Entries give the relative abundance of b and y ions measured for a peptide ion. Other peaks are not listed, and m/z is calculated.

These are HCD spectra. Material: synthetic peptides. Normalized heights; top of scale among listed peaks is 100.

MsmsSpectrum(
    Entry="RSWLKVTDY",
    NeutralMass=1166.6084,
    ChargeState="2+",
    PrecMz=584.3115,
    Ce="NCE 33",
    peakList={182.081: (38, "y1"), 244.140: (4, "b2"), 297.108: (40, "y2"), 336.203: (2, "b5(2+)"), 385.737: (38, "b6(2+)"), 398.156: (18, "y3"), 430.220: (13, "b3"), 436.261: (24, "b7(2+)"), 493.775: (73, "b8(2+)"), 497.224: (4, "y4"), 543.304: (76, "b4"), 625.319: (9, "y5"), 671.399: (100, "b5"), 770.467: (60, "b6"), 871.515: (9, "b7"), 986.542: (7, "b8")}
)

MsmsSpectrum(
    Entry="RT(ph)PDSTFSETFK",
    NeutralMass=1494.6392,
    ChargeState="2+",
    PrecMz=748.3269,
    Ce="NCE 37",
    peakList={147.113: (65, "y1"), 294.181: (65, "y2"), 338.122: (100, "b2"), 395.229: (33, "y3"), 524.271: (8, "y4"), 550.202: (16, "b4"), 551.216: (3, "b9(2+)"), 611.304: (16, "y5"), 637.234: (3, "b5"), 738.282: (5, "b6"), 758.372: (5, "y6"), 859.420: (4, "y7"), 885.350: (8, "b7"), 946.452: (17, "y8"), 972.382: (4, "b8"), 1061.479: (8, "y9"), 1101.425: (6, "b9"), 1158.531: (33, "y10")}
)

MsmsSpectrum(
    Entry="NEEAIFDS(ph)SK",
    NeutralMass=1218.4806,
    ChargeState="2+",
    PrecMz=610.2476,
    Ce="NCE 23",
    peakList={147.113: (6, "y1"), 244.093: (94, "b2"), 373.135: (54, "b3"), 401.143: (8, "y3"), 444.173: (59, "b4"), 516.170: (18, "y4"), 553.226: (10, "y9(2+)"), 557.257: (26, "b5"), 663.239: (100, "y5"), 704.325: (6, "b6"), 776.323: (56, "y6"), 847.360: (70, "y7"), 976.402: (90, "y8"), 1105.445: (3, "y9")}
)

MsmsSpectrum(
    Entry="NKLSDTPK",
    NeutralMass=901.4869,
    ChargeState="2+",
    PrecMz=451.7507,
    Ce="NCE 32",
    peakList={147.113: (21, "y1"), 243.145: (17, "b2"), 244.166: (55, "y2"), 345.213: (29, "y3"), 356.229: (17, "b3"), 394.729: (18, "y7(2+)"), 547.272: (56, "y5"), 558.288: (5, "b5"), 659.336: (7, "b6"), 660.356: (100, "y6"), 788.451: (4, "y7")}
)

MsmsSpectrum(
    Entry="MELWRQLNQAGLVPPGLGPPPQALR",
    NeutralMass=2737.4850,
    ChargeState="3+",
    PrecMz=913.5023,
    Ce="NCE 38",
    peakList={175.119: (19, "y1"), 261.090: (28, "b2"), 288.203: (3, "y2"), 292.679: (2, "y5(2+)"), 341.206: (8, "y6(2+)"), 359.240: (4, "y3"), 374.174: (11, "b3"), 389.732: (15, "y7(2+)"), 418.243: (1, "y8(2+)"), 536.274: (4, "b8(2+)"), 551.822: (21, "y11(2+)"), 560.254: (2, "b4"), 584.352: (15, "y5"), 600.348: (76, "y12(2+)"), 635.822: (2, "b10(2+)"), 681.404: (28, "y6"), 716.355: (11, "b5"), 778.457: (55, "y7"), 835.478: (65, "y8"), 844.413: (7, "b6"), 948.562: (11, "y9"), 957.497: (12, "b7"), 1005.584: (38, "y10"), 1071.540: (15, "b8"), 1102.637: (43, "y11"), 1199.690: (100, "y12"), 1270.636: (2, "b10"), 1298.758: (3, "y13"), 1327.658: (21, "b11"), 1440.742: (13, "b12"), 1539.810: (6, "b13")}
)